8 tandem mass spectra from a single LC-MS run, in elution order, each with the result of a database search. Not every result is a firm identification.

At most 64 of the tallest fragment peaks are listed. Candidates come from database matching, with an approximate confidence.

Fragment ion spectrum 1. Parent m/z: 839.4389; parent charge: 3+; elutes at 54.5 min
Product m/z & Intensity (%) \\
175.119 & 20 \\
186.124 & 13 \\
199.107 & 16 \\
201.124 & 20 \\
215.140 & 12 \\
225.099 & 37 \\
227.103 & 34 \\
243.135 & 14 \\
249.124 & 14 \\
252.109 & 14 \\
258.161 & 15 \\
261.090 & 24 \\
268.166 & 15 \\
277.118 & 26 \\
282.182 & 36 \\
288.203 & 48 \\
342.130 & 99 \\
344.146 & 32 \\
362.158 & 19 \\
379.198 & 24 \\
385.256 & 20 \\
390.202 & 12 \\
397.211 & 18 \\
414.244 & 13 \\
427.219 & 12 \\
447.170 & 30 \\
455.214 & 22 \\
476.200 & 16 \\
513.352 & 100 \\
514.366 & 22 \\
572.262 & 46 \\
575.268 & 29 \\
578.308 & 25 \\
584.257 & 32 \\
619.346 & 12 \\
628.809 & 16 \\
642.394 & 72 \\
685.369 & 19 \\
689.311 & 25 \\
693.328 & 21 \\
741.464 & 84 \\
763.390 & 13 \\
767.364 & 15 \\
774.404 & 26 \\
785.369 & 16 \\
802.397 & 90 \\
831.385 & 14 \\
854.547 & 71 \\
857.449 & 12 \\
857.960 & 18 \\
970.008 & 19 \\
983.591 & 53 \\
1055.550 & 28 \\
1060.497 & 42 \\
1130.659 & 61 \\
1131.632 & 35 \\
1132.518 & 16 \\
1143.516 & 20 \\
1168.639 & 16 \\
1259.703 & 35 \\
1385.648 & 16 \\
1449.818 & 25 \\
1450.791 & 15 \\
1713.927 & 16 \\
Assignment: SHHNVGGLPEDLEFELVEPLRK via the M+1 peak (confidence 0.99)
Peak identities: 199.107 = internal PE-28, 215.140 = internal LE-28, 225.099 = b2, 227.103 = internal PE, 243.135 = internal LE, 249.124 = internal EF-28, 252.109 = internal HN, 268.166 = internal GLP, 277.118 = internal EF, 342.130 = internal PED, 344.146 = b3-18, 362.158 = b3, 390.202 = internal LEF, 397.211 = internal GLPE, 455.214 = internal LPED, 476.200 = b4, 513.352 = y4, 572.262 = b11^2+, 575.268 = b5, 584.257 = internal PEDLE, 628.809 = b12^2+, 642.394 = y5, 689.311 = b7, 693.328 = b13^2+, 741.464 = y6, 774.404 = a8, 785.369 = b8-17, 802.397 = b8, 831.385 = b15^2+, 854.547 = y7, 983.591 = y8, 1130.659 = y9, 1143.516 = b11, 1259.703 = y10, 1385.648 = b13

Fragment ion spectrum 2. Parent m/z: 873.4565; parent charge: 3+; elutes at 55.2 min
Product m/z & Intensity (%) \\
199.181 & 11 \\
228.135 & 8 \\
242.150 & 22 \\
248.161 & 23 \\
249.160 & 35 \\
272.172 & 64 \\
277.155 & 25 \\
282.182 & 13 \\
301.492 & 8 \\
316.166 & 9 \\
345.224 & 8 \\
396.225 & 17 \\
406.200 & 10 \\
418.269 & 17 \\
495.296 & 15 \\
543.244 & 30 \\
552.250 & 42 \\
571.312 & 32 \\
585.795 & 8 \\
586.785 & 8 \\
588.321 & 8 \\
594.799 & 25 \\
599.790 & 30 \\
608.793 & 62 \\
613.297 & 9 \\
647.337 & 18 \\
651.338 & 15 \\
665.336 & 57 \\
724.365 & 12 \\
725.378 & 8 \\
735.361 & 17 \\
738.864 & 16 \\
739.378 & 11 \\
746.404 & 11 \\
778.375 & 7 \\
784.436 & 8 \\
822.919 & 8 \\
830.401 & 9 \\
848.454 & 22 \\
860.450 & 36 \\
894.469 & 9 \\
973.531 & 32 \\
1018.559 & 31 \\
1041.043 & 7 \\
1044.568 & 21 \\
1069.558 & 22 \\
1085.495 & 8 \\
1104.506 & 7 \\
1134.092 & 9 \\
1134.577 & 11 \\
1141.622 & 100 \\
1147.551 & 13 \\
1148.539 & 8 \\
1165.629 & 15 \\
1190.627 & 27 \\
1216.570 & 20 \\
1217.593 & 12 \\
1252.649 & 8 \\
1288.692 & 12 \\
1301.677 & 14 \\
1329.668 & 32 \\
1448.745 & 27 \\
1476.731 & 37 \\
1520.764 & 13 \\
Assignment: LYEMHRDGTLLFPAINVNDAVTK via the M+1 peak (confidence 0.99)
Peak identities: 228.135 = internal IN, 248.161 = y2, 249.160 = a2, 277.155 = b2, 282.182 = internal PAI, 316.166 = internal FPA, 396.225 = internal PAIN, 406.200 = b3, 418.269 = y4, 495.296 = internal PAINV, 543.244 = b9-18^2+, 552.250 = b9^2+, 571.312 = y11^2+, 599.790 = b10-18^2+, 608.793 = b10^2+, 647.337 = y6, 665.336 = b11^2+, 738.864 = b12^2+, 746.404 = y7, 822.919 = b14^2+, 830.401 = b6, 860.450 = y8, 894.469 = y17^2+, 973.531 = y9, 1044.568 = y10, 1085.495 = b9-18, 1141.622 = y11, 1216.570 = b10, 1252.649 = y22^2+, 1288.692 = y12, 1329.668 = b11, 1448.745 = a12, 1476.731 = b12

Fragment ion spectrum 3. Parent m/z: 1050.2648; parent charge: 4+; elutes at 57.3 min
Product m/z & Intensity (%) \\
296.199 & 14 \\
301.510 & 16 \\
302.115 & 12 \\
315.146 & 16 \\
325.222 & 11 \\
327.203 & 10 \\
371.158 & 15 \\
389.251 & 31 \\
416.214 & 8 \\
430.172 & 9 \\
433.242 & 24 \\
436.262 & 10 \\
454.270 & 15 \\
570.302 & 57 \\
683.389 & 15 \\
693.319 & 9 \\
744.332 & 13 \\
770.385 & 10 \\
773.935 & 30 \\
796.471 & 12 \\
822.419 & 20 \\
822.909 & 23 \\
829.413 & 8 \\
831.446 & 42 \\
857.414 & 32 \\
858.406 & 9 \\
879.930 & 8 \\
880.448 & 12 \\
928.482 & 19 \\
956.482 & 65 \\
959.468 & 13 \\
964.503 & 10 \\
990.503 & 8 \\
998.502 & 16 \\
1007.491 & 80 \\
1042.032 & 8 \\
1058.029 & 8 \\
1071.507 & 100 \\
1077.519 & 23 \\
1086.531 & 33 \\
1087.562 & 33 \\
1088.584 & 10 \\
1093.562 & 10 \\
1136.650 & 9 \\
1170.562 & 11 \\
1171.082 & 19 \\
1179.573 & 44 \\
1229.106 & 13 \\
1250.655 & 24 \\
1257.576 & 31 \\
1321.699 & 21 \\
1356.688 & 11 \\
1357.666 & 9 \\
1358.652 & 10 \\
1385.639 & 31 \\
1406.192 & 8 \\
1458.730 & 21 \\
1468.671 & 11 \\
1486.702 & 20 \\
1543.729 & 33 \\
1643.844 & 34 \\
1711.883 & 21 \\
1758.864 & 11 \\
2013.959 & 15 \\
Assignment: SVDRDGNLVDWQTGPVVWGTPGTN[+0.9840]GQHAYYQLIHQGTK via the M+2 peak (confidence 0.90)
Peak identities: 296.199 = internal PVV, 302.115 = internal DW, 315.146 = internal WQ, 327.203 = internal NLV, 371.158 = internal PGTN[+0.9840], 416.214 = y4-17, 430.172 = internal DWQ, 433.242 = y4, 570.302 = y5, 683.389 = y6, 693.319 = b12^2+, 744.332 = b7, 796.471 = y7, 822.419 = y14^2+, 857.414 = b8, 879.930 = y15^2+, 928.482 = a9, 956.482 = b9, 998.502 = y18-18^2+, 1007.491 = y18^2+, 1058.029 = y19^2+, 1071.507 = b10, 1077.519 = y20-18^2+, 1086.531 = y20^2+, 1170.562 = y21-18^2+, 1179.573 = y21^2+, 1229.106 = y22^2+, 1250.655 = y10, 1257.576 = b11, 1321.699 = y11, 1385.639 = b12, 1406.192 = y26^2+, 1458.730 = y12, 1468.671 = b13-18, 1486.702 = b13, 1543.729 = b14, 1643.844 = y14, 1758.864 = y15, 2013.959 = y18

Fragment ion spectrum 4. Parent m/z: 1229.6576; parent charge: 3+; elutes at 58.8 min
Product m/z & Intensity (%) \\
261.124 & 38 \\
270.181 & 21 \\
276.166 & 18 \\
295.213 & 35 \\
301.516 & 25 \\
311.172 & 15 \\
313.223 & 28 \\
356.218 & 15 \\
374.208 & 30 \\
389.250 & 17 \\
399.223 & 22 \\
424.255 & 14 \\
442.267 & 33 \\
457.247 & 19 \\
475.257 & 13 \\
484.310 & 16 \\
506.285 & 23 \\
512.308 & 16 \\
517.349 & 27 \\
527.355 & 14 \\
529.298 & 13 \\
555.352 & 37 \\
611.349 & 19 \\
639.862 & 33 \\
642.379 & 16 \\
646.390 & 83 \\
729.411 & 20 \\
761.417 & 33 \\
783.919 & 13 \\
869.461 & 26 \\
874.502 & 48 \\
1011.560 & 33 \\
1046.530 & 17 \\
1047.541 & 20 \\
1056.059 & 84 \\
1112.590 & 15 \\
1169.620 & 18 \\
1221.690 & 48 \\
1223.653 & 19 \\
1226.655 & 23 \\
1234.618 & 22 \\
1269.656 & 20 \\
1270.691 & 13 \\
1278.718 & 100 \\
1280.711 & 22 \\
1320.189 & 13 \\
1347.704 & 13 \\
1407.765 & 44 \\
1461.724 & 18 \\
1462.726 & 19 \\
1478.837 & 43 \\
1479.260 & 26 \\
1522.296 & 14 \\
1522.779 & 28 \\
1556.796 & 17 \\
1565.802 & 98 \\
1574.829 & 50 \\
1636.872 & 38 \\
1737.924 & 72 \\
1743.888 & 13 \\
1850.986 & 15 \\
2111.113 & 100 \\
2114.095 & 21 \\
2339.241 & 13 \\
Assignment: AKIELSSSTETSINLPYITASAEGPLHLDEKLTR via the M+2 peak (confidence 0.99)
Peak identities: 261.124 = internal PY, 276.166 = y2, 295.213 = b3-18, 313.223 = b3, 356.218 = internal IEL, 374.208 = internal LPY, 389.250 = y3, 424.255 = b4-18, 442.267 = b4, 475.257 = internal PYIT, 484.310 = internal KIEL, 506.285 = y8^2+, 517.349 = y4, 527.355 = a5, 555.352 = b5, 611.349 = y10^2+, 639.862 = y11^2+, 642.379 = b6, 646.390 = y5, 729.411 = b7, 761.417 = y6, 869.461 = y16^2+, 874.502 = y7, 1011.560 = y8, 1046.530 = b10, 1047.541 = y19-17^2+, 1056.059 = y19^2+, 1112.590 = y20^2+, 1169.620 = y21^2+, 1221.690 = y10, 1234.618 = b12, 1278.718 = y11, 1320.189 = y24^2+, 1347.704 = b13, 1407.765 = y12, 1461.724 = b14, 1462.726 = b14 13C, 1522.296 = y28^2+, 1556.796 = b15-18, 1565.802 = y14, 1574.829 = b15, 1636.872 = y15, 1737.924 = y16, 1850.986 = y17, 2111.113 = y19

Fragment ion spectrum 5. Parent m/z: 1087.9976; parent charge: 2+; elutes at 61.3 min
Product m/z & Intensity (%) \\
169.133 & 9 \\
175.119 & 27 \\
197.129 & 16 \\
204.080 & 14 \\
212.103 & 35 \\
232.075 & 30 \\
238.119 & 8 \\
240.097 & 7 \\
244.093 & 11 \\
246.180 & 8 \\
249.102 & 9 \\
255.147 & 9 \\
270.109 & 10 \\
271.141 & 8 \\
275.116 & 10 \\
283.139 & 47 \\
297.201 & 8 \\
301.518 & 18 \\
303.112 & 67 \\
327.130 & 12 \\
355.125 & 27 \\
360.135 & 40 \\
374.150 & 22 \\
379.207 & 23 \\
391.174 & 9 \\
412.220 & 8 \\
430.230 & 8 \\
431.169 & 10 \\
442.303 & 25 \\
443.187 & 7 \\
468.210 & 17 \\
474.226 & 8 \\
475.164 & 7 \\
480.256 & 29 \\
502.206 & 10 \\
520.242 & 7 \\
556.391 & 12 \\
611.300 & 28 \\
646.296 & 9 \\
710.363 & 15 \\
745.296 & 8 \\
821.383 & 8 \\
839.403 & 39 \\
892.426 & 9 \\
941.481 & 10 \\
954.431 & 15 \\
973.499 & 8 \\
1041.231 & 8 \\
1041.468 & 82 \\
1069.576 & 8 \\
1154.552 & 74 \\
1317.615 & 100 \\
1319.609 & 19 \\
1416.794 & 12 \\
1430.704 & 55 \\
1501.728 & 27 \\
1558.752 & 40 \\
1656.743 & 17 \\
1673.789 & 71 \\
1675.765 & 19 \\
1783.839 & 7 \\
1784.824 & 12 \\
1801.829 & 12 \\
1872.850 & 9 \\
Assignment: AAC[+57.0215]AQN[+0.9840]GALYISDEVMTGFR (confidence 0.99)
Peak identities: 175.119 = y1, 204.080 = internal AC[+57.0215]-28, 232.075 = internal AC[+57.0215], 244.093 = internal QN[+0.9840], 275.116 = a3, 303.112 = b3, 360.135 = internal C[+57.0215]AQ, 374.150 = b4, 379.207 = y3, 431.169 = internal AC[+57.0215]AQ, 480.256 = y4, 502.206 = b5, 611.300 = y5, 710.363 = y6, 745.296 = b8, 821.383 = y7-18, 839.403 = y7, 892.426 = y16-18^2+, 954.431 = y8, 1041.468 = y9, 1154.552 = y10, 1317.615 = y11, 1430.704 = y12, 1501.728 = y13, 1558.752 = y14, 1656.743 = y15-17, 1673.789 = y15, 1783.839 = y16-18, 1784.824 = y16-17, 1801.829 = y16, 1872.850 = y17

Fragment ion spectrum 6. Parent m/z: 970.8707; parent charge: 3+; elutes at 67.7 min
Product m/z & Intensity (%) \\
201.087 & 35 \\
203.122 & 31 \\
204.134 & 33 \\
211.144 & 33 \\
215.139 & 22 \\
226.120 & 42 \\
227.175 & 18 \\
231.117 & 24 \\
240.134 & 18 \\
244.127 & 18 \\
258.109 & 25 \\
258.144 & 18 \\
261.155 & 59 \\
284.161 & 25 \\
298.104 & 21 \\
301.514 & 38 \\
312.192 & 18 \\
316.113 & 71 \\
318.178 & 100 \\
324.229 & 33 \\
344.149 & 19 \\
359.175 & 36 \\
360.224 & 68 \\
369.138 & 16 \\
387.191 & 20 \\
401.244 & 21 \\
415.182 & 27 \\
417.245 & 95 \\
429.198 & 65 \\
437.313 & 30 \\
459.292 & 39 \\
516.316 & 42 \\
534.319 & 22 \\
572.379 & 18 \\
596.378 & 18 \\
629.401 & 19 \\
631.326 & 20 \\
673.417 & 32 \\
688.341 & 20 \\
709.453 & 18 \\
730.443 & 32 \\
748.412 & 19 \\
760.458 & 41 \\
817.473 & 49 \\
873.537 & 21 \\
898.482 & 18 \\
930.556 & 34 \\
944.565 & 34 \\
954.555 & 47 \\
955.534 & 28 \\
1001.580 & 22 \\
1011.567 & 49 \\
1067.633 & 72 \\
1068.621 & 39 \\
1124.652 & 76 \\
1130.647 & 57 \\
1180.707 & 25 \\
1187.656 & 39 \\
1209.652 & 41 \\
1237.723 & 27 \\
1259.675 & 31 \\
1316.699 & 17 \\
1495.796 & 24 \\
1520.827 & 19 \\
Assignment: VMQSGKPLLIIAEDVEGE[+57.0215]ALSTLVVNK (confidence 0.35); VMQSGK[+57.0215]PLLIIAEDVEGEALSTLVVNK (confidence 0.20); VMQSGKPLLIIAEDVE[+57.0215]GEALSTLVVNK (confidence 0.15)
Localization is not certain.
Peak identities (best match): 203.122 = a2, 231.117 = b2, 244.127 = y2-17, 261.155 = y2, 298.104 = internal AED-18, 316.113 = internal AED, 324.229 = internal PLL, 359.175 = b3, 360.224 = y3, 415.182 = internal AEDV, 429.198 = internal IAED, 437.313 = internal PLLI, 459.292 = y4, 534.319 = b10^2+, 572.379 = y5, 631.326 = b6, 673.417 = y6, 748.412 = b14^2+, 760.458 = y7, 873.537 = y8, 944.565 = y9, 954.555 = b9, 1067.633 = b10, 1130.647 = y10, 1180.707 = b11, 1187.656 = y11, 1316.699 = y12, 1495.796 = b14

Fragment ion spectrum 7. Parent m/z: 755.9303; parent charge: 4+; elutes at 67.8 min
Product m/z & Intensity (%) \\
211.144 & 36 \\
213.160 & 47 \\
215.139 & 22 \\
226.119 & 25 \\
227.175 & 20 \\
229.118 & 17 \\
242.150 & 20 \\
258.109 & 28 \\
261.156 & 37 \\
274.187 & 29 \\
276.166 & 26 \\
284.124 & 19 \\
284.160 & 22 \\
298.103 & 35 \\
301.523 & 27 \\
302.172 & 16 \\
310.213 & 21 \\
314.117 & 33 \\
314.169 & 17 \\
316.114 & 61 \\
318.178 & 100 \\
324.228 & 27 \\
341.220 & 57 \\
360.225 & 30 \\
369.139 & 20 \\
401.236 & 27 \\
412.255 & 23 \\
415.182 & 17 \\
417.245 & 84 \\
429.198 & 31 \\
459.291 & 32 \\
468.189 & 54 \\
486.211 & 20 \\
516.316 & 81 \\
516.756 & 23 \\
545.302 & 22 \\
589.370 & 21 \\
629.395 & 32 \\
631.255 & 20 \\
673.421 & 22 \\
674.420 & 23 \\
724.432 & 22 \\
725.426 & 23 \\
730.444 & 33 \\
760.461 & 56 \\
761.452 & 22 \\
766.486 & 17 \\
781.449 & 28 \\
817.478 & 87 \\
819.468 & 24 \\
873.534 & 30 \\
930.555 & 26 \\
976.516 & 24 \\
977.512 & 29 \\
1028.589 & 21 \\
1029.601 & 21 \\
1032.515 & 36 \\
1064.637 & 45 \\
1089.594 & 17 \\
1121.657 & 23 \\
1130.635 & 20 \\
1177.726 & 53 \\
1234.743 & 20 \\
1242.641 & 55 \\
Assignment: no reliable match

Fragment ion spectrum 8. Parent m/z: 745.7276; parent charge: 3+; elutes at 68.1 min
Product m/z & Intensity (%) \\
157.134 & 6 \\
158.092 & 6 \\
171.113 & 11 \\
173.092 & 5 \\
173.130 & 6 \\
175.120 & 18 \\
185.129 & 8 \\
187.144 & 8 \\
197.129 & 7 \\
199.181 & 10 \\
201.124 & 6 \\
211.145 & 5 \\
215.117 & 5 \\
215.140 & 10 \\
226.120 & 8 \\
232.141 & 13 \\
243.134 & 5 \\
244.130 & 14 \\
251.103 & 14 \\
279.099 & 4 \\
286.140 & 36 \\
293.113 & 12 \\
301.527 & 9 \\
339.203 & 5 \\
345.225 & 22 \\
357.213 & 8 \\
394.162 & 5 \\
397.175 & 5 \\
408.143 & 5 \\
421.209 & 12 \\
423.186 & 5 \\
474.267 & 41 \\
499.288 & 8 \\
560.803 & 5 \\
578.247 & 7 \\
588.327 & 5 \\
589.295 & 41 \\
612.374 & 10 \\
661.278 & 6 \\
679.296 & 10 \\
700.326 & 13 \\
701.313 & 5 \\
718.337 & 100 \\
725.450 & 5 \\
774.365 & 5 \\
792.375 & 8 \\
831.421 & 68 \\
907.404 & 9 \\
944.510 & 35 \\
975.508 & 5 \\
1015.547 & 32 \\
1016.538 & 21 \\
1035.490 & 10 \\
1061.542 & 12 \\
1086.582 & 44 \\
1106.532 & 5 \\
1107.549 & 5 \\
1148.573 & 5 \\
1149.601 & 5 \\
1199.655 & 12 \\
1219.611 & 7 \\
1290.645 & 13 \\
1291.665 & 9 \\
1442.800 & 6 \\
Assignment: LGDYETLDKIAALIEDELGR via the M+1 peak (confidence 0.99)
Peak identities: 157.134 = internal IA-28, 158.092 = y1-17, 171.113 = b2, 175.120 = y1, 185.129 = internal IA, 187.144 = internal TL-28, 197.129 = internal TL-18, 215.117 = y2-17, 215.140 = internal TL, 232.141 = y2, 243.134 = internal IE, 244.130 = internal DK, 251.103 = internal DY-28, 279.099 = internal DY, 286.140 = b3, 293.113 = internal YE, 345.225 = y3, 357.213 = internal LDK, 394.162 = internal YET, 408.143 = internal DYE, 474.267 = y4, 578.247 = b5, 589.295 = y5, 661.278 = b6-18, 679.296 = b6, 700.326 = y6-18, 701.313 = y6-17, 718.337 = y6, 774.365 = b7-18, 792.375 = b7, 831.421 = y7, 907.404 = b8, 944.510 = y8, 1015.547 = y9, 1035.490 = b9, 1086.582 = y10, 1148.573 = b10, 1199.655 = y11, 1219.611 = b11, 1290.645 = b12, 1442.800 = y13

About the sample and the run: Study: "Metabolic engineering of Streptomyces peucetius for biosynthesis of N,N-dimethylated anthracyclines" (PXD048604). The sample was taken from Streptomyces peucetius subsp. caesius. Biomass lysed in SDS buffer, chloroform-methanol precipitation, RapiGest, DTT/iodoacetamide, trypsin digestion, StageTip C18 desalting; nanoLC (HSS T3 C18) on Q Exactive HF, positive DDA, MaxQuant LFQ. The peptides come from proteins digested with trypsin. Instrument: Q Exactive HF, HCD.